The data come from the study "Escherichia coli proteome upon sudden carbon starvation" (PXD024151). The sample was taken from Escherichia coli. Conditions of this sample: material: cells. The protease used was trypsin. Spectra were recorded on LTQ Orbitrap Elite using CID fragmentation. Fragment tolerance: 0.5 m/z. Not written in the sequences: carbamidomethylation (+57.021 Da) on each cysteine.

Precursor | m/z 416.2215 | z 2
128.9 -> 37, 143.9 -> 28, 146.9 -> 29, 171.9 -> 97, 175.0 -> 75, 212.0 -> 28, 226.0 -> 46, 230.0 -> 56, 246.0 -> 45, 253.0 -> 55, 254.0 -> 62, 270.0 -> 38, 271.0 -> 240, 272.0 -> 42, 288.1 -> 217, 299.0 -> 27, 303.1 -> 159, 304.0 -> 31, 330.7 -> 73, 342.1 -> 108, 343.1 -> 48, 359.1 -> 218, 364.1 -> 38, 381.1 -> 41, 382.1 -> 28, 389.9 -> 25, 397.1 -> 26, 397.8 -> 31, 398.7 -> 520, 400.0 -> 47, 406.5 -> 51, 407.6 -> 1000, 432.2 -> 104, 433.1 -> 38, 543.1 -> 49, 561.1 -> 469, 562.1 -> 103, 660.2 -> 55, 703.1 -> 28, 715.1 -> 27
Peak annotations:
ion	m/z
y1 +K	146.9
y2 +R	303.1
y3 +E	432.2
y4 +E	561.1
y5 +V	660.2
y5²⁺	330.7
y6²⁺ +G	359.1
b2 +NG	171.9
b3 +V	271.0
b4 +E	400.0
y1-H2O	128.9
y4-H2O	543.1
b3-H2O	253.0
b3-NH3	254.0
a2	143.9
y3 isotope	433.1
y4 isotope	562.1
Top candidate: NGVEERK 99%
PTMs: none
Formula: C33H58N12O13
Calculated mass: 830.4246 Da
Cleavages seen: 6 of 6
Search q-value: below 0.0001
From protein: Malate dehydrogenase (mdh, P61891)
Species: Escherichia coli